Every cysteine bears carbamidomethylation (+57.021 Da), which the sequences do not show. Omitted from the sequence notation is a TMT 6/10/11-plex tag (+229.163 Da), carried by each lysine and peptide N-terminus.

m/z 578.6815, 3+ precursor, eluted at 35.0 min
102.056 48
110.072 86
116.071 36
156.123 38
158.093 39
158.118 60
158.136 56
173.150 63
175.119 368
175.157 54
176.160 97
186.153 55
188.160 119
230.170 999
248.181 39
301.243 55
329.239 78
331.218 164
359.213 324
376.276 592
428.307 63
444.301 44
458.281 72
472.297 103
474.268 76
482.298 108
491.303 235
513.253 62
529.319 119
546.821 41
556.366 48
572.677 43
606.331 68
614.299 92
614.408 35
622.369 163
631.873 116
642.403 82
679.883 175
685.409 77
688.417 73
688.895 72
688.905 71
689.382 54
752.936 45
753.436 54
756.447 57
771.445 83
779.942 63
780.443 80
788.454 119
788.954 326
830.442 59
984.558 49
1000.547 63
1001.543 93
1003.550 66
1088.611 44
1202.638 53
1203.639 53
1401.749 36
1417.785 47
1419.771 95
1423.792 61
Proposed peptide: ELGLEKDDK
ID confidence: 99%
PTMs: only the fixed ones
Formula: C68[13C]12H135N14[15N]3O24
Calculated monoisotopic mass: 1733.0180 Da
Share of listed intensity explained: 52%
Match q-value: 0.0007
Protein match: Lon protease homolog, mitochondrial (Lonp1, Q8CGK3)
Protein's organism: Mus musculus
Order not fixed by the main ion series: none
Ions assigned: 376.28 is y1 +K, 491.30 is y2 +D, 606.33 is y3 +D, 482.30 is y4 2+ +K, 546.82 is y5 2+ +E, 631.87 is y7 2+ +GL, 688.42 is y8 2+ +L, 359.21 is b1 +E, 472.30 is b2 +L, 529.32 is b3 +G, 642.40 is b4 +L, 771.45 is b5 +E, 622.37 is b7 2+ +KD, 679.88 is b8 2+ +D, 753.44 is b5-H2O, 331.22 is a1, 444.30 is a2, 614.41 is a4, 572.68 is parent-H2O 3+, 102.06 is E immonium, 230.17 is cleaved tag

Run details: In terms of species, the sample is from Mus musculus. Conditions of this sample: strain: C57BL/6 background; material: tibialis anterior muscle; health: mixed: healthy and Duchenne muscular dystrophy models; time: 16 weeks of age; multiplexed genotypes: wild type, mdx, mdx52 (3 mice each); fraction: IEF fraction 40. Digestion protease: trypsin. Fragment spectra were generated by HCD and measured on Q Exactive.